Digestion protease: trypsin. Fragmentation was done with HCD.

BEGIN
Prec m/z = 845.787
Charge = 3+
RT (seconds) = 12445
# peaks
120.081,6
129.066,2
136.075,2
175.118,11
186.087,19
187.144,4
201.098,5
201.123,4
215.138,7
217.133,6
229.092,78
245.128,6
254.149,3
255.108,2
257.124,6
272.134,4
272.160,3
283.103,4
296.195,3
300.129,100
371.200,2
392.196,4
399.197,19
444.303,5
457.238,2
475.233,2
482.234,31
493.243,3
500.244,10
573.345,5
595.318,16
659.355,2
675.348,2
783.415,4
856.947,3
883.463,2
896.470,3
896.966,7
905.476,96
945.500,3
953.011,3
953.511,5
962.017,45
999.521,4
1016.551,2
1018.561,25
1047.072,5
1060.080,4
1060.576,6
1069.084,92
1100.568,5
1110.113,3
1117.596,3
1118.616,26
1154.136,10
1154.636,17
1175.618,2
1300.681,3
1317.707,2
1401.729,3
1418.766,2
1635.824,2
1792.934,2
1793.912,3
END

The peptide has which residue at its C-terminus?
R (arginine).

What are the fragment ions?
175.12 -> y1, 444.30 -> y3, 573.35 -> y4, 1016.55 -> y9, 1317.71 -> y12, 659.36 -> y12(2+), 783.42 -> y14(2+), 856.95 -> y15(2+), 905.48 -> y16(2+), 962.02 -> y17(2+), 1018.56 -> y18(2+), 1069.08 -> y19(2+), 1118.62 -> y20(2+), 1154.14 -> y21(2+), 229.09 -> b2, 300.13 -> b3, 399.20 -> b4, 500.24 -> b5, 1117.60 -> b10, 1418.77 -> b13, 999.52 -> y9-17, 1300.68 -> y12-17, 896.47 -> y16-18(2+), 896.97 -> y16-17(2+), 953.01 -> y17-18(2+), 1060.08 -> y19-18(2+), 1060.58 -> y19-17(2+), 1110.11 -> y20-17(2+), 283.10 -> b3-17, 482.23 -> b5-18, 595.32 -> b6-18, 953.51 -> b9-17, 1100.57 -> b10-17, 1401.73 -> b13-17, 201.10 -> a2, 272.13 -> a3, 371.20 -> a4, 187.14 -> internal TL-28, 201.12 -> internal VT, 215.14 -> internal TL, 217.13 -> internal PF-28, 245.13 -> internal PF, 254.15 -> internal AVT-18, 272.16 -> internal AVT, 392.20 -> internal PFF, 493.24 -> internal PFFT, 120.08 -> imm. F, 1154.64 -> y21(2+)+i

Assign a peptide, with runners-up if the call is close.
(carb)-GQAVTLLPFFTSLTGGSLEELRR (99%)

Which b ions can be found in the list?
b2, b3, b4, b5, b10 and b13.

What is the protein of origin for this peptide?
DNA-dependent protein kinase catalytic subunit (PRKDC, P78527), residues 1690 to 1712.

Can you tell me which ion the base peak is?
Peak at m/z 300.129, assigned b3: the first 3 residues (GQA), charge 1+.

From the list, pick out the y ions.
y1, y3, y4, y9, y12, y14, y15, y16, y17, y18, y19, y20 and y21.